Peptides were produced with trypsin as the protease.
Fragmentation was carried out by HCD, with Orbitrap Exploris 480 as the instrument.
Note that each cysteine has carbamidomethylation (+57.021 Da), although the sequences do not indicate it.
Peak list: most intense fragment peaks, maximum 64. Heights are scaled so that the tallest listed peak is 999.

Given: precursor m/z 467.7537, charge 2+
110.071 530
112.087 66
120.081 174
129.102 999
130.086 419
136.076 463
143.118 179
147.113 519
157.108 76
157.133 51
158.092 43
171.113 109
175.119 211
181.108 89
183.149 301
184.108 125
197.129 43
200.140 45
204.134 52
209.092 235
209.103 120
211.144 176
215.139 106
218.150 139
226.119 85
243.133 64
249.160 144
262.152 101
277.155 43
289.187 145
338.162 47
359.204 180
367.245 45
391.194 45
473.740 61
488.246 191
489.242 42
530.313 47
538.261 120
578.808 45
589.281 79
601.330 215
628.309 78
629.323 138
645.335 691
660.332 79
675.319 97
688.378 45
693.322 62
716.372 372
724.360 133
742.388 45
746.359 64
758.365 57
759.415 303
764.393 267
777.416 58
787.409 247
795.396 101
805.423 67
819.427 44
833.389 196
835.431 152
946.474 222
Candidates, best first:
1. VAYIEPSR: near certain, 99%
Mass error: +0.9 ppm | Explained intensity: 21% | Bond coverage: 7 of 7 | Measured neutral mass: 933.493 Da
Fragment assignments: 112.087 (imm R-NH3); 136.076 (imm Y); 143.118 (a2); 157.108 (y1-H2O); 158.092 (y1-NH3); 171.113 (b2); 175.119 (y1); 262.152 (y2); 359.204 (y3); 488.246 (y4); 601.330 (y5); 764.393 (y6); 835.431 (y7)
Another precursor seems to contribute: NKPILSAHFESR [z=3] - 391.194 (y3); 538.261 (y4); 675.319 (y5); 746.359 (y6); 833.389 (y7); 946.474 (y8)